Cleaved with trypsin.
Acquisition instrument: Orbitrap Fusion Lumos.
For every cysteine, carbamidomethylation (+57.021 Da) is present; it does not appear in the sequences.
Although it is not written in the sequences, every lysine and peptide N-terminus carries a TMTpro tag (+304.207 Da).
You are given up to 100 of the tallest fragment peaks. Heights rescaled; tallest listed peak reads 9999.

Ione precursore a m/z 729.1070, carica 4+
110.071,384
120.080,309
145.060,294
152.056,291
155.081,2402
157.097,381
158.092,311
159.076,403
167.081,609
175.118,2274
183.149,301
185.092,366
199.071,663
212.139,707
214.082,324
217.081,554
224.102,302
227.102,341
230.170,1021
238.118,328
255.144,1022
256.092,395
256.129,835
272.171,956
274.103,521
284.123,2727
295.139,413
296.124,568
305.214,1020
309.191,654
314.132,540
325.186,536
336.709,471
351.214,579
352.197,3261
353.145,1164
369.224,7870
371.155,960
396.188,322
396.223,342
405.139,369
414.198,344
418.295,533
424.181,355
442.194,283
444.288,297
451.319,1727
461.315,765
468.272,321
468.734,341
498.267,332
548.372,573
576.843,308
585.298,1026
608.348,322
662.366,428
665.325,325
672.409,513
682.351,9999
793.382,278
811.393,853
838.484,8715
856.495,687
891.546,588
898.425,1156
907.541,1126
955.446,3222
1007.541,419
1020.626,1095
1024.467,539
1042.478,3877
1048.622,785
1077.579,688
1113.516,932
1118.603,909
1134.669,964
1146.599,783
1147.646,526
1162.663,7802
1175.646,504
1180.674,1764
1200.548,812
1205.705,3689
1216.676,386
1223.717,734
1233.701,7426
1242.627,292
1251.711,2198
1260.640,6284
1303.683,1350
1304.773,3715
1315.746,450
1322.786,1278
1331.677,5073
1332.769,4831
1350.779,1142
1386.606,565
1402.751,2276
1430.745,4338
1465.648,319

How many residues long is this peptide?
The peptide is 26 residues long.

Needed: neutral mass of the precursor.
(m/z − 1.00728) × 4 = 2912.399 Da.

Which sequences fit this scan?
RPGGPS[Phospho]PLNAVPGESASGSEPSEPPR
P(correct): 99%

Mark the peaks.
145.06	int(SG)
155.08	int(PG)
157.10	int(PS-CO)
158.09	y1-NH3
159.08	int(SA)
167.08	int(PS-H2O)
175.12	y1
185.09	int(PS)
199.07	int(ES-H2O)
217.08	int(ES)
227.10	int(EP)
255.14	y2-NH3
256.09	int(GES-H2O)
272.17	y2
274.10	int(GES)
284.12	int(PGE)
296.12	int(SEP-H2O)
305.21	cleaved tag
314.13	int(SEP)
325.19	int(PLN)
336.71	b4²⁺
351.21	y3-H2O
352.20	y3-NH3
369.22	y3
371.16	int(PGES)
396.22	int(PLNA)
442.19	int(PGESA)
461.32	b1
468.27	b7-H3PO4²⁺
468.73	b6²⁺
498.27	y4
585.30	y5
665.33	y6-NH3
672.41	b4
682.35	y6
793.38	y7-H2O
811.39	y7
838.48	b6-H3PO4
898.43	y8
955.45	y9
1024.47	y10-H2O
1042.48	y10
1048.62	b8-H3PO4
1113.52	y11
1118.60	a8
1146.60	b8
1162.66	b9-H3PO4
1200.55	y12
1233.70	b10-H3PO4
1242.63	b9-H2O
1260.64	b9
1303.68	a10
1331.68	b10
1332.77	b11-H3PO4
1386.61	y14
1402.75	a11
1430.75	b11
1465.65	y15-H2O

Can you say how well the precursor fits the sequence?
The calculated m/z is 729.1070, so the error is 0.0 ppm.

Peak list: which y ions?
y1, y2, y3, y4, y5, y6, y7, y8, y9, y10, y11, y12 and y14.